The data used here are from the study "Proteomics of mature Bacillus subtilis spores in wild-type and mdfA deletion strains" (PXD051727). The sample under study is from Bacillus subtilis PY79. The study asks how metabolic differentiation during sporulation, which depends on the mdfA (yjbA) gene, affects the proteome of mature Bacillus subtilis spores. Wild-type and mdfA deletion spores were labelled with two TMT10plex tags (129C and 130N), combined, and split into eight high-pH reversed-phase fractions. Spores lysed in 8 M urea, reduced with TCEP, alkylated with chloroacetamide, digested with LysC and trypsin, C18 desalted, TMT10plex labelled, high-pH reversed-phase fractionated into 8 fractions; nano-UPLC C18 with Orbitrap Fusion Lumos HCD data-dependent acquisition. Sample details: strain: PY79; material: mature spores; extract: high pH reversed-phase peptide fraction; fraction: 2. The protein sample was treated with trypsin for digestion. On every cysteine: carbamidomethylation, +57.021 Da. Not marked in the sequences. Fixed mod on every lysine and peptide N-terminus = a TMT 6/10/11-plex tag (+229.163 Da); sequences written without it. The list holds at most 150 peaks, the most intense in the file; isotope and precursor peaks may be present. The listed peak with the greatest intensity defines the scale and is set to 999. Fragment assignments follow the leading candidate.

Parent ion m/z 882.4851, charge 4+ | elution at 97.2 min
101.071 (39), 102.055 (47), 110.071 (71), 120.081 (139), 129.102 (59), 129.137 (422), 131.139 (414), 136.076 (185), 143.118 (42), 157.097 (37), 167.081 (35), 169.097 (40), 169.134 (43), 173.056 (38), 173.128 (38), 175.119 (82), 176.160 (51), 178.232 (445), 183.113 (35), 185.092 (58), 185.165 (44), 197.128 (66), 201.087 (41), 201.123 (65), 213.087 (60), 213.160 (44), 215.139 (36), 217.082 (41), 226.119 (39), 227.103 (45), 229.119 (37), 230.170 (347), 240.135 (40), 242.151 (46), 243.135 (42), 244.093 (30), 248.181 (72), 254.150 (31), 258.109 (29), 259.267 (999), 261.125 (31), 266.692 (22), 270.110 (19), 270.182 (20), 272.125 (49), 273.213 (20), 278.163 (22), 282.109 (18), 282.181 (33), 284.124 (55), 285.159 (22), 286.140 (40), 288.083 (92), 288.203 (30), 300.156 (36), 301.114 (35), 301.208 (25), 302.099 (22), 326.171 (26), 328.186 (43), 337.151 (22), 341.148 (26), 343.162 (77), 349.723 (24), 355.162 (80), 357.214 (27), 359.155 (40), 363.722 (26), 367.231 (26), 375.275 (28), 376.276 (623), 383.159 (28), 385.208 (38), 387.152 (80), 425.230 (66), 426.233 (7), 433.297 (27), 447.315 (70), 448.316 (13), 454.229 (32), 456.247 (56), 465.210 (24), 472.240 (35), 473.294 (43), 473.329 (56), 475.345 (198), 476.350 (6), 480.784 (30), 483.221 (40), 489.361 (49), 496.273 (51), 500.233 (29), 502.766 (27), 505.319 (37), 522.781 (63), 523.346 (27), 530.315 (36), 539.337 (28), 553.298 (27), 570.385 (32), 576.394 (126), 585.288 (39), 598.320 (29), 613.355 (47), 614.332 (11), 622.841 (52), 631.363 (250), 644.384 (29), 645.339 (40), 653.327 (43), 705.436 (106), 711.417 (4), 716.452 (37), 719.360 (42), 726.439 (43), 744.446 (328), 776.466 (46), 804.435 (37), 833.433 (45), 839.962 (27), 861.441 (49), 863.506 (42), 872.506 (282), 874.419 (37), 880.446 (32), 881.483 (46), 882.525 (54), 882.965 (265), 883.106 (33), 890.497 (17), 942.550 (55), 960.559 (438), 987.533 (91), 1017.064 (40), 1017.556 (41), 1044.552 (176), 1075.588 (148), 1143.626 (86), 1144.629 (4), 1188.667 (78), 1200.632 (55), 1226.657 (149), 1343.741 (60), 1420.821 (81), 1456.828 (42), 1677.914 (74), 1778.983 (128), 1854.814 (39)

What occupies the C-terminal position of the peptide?
K, that is, lysine.

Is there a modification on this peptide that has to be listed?
Yes, it carries deamidation on N8.

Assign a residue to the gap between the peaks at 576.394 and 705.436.
The difference is 129.042, which corresponds to glutamate (E), residue mass 129.043.

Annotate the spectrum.
immonium Q (101.071); immonium E (102.055); reporter ion (129.137); reporter ion (131.139); whole tag (230.170); N(deam)GV internal (272.125); a1 (273.213); GIN internal (285.159); DGI internal (286.140); QN(deam)G internal (301.114); b1 (301.208); IDP internal (326.171); IVD internal (328.186); GVTV internal (357.214); y1 (376.276); IVDG internal (385.208); b3 (473.294); y2 (475.345); y2 M+1 (476.350); y7++ (480.784); b4 (530.315); y3 (576.394); PSAETV internal (585.288); b5-H2O (613.355); b5 (631.363); y4 (705.436); a6 (716.452); b6-H2O (726.439); b6 (744.446); y5 (776.466); y6 (863.506); b7 (872.506); y7-H2O (942.550); y7 (960.559); b8 (987.533); b9 (1044.552); y8 (1075.588); b10 (1143.626); b10 M+1 (1144.629); y9 (1188.667); b11-H2O (1226.657); b12 (1343.741); b13 (1456.828)

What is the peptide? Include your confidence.
* AATGTIQN(deam)GVTVIVDGINGDVIIDPSAETVK [confident]

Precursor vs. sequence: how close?
By calculation the m/z is 882.4869, which means an error of -2.0 ppm.

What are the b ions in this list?
b1, b3, b4, b5, b6, b7, b8, b9, b10, b12 and b13.